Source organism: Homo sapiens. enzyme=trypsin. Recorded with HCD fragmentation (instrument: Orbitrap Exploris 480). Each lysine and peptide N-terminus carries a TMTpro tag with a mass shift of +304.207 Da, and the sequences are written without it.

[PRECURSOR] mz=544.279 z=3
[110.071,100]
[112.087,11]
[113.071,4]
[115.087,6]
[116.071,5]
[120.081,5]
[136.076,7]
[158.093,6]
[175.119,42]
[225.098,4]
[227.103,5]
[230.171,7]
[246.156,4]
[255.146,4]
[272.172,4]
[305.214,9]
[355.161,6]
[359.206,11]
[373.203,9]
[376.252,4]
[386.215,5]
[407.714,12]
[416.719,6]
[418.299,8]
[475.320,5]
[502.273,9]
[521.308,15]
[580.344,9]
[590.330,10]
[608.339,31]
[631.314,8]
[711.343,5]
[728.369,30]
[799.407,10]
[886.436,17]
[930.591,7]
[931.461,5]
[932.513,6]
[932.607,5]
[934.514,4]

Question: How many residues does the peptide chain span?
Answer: A total of 12 residues.

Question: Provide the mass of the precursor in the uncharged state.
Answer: It comes to 1629.815 Da, via (m/z − 1.00728) × 3.

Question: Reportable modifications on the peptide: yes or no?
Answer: Nope.

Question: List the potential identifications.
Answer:
1) ICSHSAPEQQAR (confidence 0.99)

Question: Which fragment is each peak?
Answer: 110.071 is H immonium, 175.119 is y1, 608.339 is b3, 728.369 is y6, 886.436 is y8, 521.308 is b2, 407.714 is b5-H2O++, 112.087 is R-NH3 immonium, 799.407 is y7, 590.330 is b3-H2O, 305.214 is cleaved tag, 580.344 is a3, 373.203 is b4++, 502.273 is y4, 631.314 is y5, 418.299 is b1, 158.093 is y1-NH3, 355.161 is internal-PEQ, 416.719 is b5++, 711.343 is y6-NH3, 227.103 is internal-PE, 225.098 is internal-SH, 246.156 is y2